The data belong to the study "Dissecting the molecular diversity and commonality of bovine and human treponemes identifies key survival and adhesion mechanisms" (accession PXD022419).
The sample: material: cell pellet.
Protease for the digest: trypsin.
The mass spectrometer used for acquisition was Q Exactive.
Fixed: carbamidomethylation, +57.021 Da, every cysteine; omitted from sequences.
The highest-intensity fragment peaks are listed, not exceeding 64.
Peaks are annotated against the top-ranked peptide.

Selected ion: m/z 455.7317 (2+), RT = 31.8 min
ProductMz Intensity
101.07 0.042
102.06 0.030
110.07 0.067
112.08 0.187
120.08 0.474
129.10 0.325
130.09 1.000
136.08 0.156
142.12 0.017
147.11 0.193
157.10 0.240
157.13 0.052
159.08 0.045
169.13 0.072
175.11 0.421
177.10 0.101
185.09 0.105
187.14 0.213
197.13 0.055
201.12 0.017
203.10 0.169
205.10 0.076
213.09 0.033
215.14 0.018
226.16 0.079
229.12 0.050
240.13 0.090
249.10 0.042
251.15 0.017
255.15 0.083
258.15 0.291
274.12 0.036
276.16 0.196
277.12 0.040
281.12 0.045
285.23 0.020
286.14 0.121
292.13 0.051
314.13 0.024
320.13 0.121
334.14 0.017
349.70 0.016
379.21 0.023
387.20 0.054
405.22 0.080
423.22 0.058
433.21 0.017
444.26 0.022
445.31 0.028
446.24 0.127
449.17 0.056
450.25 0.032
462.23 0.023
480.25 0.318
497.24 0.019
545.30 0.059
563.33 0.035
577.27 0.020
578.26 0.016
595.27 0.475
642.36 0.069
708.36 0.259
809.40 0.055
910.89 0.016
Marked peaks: 147.11 -> y1; 276.16 -> y2; 423.22 -> y3; 480.25 -> y4; 595.27 -> y5; 708.36 -> y6; 809.40 -> y7; 203.10 -> b2; 129.10 -> y1-H2O; 130.09 -> y1-NH3; 258.15 -> y2-H2O; 405.22 -> y3-H2O; 462.23 -> y4-H2O; 577.27 -> y5-H2O; 185.09 -> b2-H2O; 175.11 -> a2; 177.10 -> internal-GF-CO; 187.14 -> internal-TI-CO; 197.13 -> internal-TI-H2O; 201.12 -> internal-ID-CO; 205.10 -> internal-GF; 215.14 -> internal-TI; 229.12 -> internal-ID; 277.12 -> internal-FE; 286.14 -> internal-IDG; 320.13 -> internal-DGF; 334.14 -> internal-GFE; 433.21 -> internal-IDGF; 449.17 -> internal-DGFE; 102.06 -> imm E; 120.08 -> imm F
Peptide candidates:
  TTIDGFEK	99%
Monoisotopic mass: 909.4444 Da
Explained intensity: 74%
Bond coverage: 7 of 7
Likely co-fragmented peptide: AIQHLYPVSSPR [z=3] - 446.24 -> y4; 450.25 -> b4; 545.30 -> y5; 563.33 -> b5; 642.36 -> y6